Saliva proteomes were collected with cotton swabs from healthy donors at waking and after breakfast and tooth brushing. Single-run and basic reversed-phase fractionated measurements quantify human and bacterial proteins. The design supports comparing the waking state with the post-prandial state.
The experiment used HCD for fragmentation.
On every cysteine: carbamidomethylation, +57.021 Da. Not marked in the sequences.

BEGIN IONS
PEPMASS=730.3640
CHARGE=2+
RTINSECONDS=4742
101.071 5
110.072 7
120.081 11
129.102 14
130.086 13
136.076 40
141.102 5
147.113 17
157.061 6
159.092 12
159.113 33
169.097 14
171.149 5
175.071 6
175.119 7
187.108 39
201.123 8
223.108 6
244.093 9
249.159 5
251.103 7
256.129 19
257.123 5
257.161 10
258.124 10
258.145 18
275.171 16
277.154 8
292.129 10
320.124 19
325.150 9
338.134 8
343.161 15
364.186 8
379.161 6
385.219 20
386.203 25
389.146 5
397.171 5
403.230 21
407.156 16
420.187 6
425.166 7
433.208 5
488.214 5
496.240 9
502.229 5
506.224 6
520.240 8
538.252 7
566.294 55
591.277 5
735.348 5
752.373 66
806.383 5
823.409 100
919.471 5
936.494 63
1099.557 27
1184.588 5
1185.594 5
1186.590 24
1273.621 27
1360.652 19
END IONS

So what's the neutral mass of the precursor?
The neutral mass is 1458.713 Da, from (m/z − 1.00728) × 2.

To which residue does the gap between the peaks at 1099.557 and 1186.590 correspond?
Difference 87.033, in line with serine (S) (residue mass 87.032).

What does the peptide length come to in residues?
12 amino acid residues.

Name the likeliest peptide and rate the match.
VSSSYLAWYQQK (high)

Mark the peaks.
imm Q = 101.071; y(1)-H2O = 129.102; y(1)-NH3 = 130.086; imm Y = 136.076; y(1) = 147.113; int(SS-H2O) = 157.061; imm W = 159.092; a(2) = 159.113; b(2)-H2O = 169.097; int(SS) = 175.071; b(2) = 187.108; int(SY-CO) = 223.108; int(YL-CO) = 249.159; int(SY) = 251.103; b(3)-H2O = 256.129; int(QQ) = 257.123; y(2)-H2O = 257.161; int(AW) = 258.124; y(2)-NH3 = 258.145; y(2) = 275.171; int(YL) = 277.154; int(YQ) = 292.129; int(SSY-H2O) = 320.124; int(SSY) = 338.134; b(4)-H2O = 343.161; int(SYL) = 364.186; y(3)-H2O = 385.219; y(3)-NH3 = 386.203; y(3) = 403.230; int(YQQ) = 420.187; int(SSSY) = 425.166; b(5)-H2O = 506.224; y(4) = 566.294; y(5)-NH3 = 735.348; y(5) = 752.373; y(6)-NH3 = 806.383; y(6) = 823.409; y(7)-NH3 = 919.471; y(7) = 936.494; y(8) = 1099.557; y(9) = 1186.590; y(10) = 1273.621; y(11) = 1360.652

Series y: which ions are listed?
y1, y2, y3, y4, y5, y6, y7, y8, y9, y10 and y11.

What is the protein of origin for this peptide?
Immunoglobulin kappa variable 3D-20 (IGKV3D-20, A0A0C4DH25), residues 49 to 60; number of other genes with the same peptide: 1.

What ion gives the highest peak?
The annotation at m/z 823.409 is y(6), which stands for the last 6 residues (AWYQQK), charge 1+.